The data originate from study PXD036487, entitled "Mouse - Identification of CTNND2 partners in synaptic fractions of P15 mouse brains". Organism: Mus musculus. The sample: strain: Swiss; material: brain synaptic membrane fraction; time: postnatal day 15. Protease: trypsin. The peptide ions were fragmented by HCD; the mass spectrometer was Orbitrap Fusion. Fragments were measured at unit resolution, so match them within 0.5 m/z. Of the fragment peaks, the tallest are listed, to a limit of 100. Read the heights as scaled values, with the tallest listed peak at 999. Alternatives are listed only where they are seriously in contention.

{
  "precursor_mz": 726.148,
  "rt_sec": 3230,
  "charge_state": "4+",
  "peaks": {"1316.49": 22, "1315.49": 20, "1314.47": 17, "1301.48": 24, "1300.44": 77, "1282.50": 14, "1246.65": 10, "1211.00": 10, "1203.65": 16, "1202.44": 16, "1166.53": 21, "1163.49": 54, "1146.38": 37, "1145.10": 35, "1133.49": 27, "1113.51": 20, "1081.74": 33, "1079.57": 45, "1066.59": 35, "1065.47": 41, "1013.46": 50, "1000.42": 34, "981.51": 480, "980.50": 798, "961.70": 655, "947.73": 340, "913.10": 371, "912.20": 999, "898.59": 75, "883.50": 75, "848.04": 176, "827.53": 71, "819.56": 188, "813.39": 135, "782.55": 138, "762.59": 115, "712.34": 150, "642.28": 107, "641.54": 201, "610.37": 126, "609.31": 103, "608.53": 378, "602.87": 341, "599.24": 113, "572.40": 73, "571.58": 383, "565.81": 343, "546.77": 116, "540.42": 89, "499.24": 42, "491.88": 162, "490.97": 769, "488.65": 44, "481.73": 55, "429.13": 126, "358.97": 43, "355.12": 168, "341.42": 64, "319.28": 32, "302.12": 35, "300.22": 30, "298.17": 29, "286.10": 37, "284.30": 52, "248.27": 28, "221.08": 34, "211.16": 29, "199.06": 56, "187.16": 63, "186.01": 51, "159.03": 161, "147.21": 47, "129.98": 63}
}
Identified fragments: 147.21 = y1 +K, 610.37 = y6, 782.55 = y8 +GD, 883.50 = y9 +T, 980.50 = y10 +P, 490.97 = y10^2, 1079.57 = y11 +V, 540.42 = y11^2, 298.17 = b5^2, 762.59 = b13^2, 819.56 = b14^2 +N, 546.77 = b14^3, 848.04 = b15^2 +G, 565.81 = b15^3, 912.20 = b16^2 +Q, 608.53 = b16^3, 961.70 = b17^2 +V, 641.54 = b17^3, 129.98 = y1-17, 1065.47 = b9-17, 981.51 = y10+i, 1066.59 = b9-17+i
Rank 1: RLSTHSPFRTLNINGQVPTGDGPPLVK (0.99)
Modified residues: none; Monoisotopic mass: 2900.5621 Da; Intensity explained: 59%; Backbone bonds with an ion: 10 of 26; From protein: Protein 4.1 (Epb41, P48193); Organism: Mus musculus; Measured neutral mass: 2900.563 Da; Order not fixed by the main ion series: R1-H5, S6-I13, G20-D21, G22-V26